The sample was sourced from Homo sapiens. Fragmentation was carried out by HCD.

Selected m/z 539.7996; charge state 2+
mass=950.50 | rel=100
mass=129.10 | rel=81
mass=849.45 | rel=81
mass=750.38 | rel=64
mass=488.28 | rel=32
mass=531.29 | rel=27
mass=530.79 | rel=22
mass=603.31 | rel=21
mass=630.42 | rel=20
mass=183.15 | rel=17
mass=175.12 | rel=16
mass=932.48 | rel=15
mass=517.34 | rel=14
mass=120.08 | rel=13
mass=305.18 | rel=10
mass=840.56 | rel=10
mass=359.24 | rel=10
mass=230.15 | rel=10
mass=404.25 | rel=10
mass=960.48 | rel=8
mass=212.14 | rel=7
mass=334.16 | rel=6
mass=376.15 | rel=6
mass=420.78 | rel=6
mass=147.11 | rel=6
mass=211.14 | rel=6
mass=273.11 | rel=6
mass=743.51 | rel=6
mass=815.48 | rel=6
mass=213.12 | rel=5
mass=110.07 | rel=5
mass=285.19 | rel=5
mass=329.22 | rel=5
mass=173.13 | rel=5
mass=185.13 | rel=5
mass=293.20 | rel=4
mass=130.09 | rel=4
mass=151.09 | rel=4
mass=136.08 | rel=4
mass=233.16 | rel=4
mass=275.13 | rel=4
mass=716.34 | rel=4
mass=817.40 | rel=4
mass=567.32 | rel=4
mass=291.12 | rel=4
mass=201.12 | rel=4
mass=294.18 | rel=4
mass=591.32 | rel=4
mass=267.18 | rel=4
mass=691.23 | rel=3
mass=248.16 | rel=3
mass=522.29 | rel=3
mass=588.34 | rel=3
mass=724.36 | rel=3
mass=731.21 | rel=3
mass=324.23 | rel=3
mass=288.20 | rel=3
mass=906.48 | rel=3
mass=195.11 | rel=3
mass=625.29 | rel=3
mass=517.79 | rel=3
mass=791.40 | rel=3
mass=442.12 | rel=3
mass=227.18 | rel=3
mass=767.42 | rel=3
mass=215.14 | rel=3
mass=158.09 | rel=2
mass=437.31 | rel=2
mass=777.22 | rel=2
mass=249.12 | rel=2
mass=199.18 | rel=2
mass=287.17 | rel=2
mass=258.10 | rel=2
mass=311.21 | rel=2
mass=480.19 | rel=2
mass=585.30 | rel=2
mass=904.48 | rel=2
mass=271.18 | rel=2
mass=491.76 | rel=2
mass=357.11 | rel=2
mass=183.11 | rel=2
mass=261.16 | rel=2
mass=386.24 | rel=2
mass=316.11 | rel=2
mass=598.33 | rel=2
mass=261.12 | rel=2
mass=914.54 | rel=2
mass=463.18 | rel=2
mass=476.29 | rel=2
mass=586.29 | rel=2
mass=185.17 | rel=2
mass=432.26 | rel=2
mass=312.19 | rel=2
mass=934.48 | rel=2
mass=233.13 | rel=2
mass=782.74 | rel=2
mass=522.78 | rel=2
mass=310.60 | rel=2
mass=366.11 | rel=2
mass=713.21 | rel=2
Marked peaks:
mz,ion
175.12,y1 +R
288.20,y2 +I
359.24,y3 +A
488.28,y4 +E
603.31,y5 +D
750.38,y6 +F
849.45,y7 +V
950.50,y8 +T
230.15,b2 +KT
329.22,b3 +V
476.29,b4 +F
591.32,b5 +D
791.40,b7 +EA
904.48,b8 +I
158.09,y1-NH3
271.18,y2-NH3
585.30,y5-H2O
932.48,y8-H2O
212.14,b2-H2O
213.12,b2-NH3
311.21,b3-H2O
312.19,b3-NH3
530.79,parent-H2O++
531.29,parent-NH3++
173.13,int(TV-CO)
183.11,int(TV-H2O)
185.13,int(AI)
201.12,int(TV)
316.11,int(DEA)
463.18,int(FDEA)
120.08,imm. F
Call: KTVFDEAIR [high]
PTMs: none | Molecular formula: C48H79N13O15 | Mass error: +2.6 ppm | Intensity explained: 56% | Measured neutral mass: 1077.585 Da | Order taken from the database: none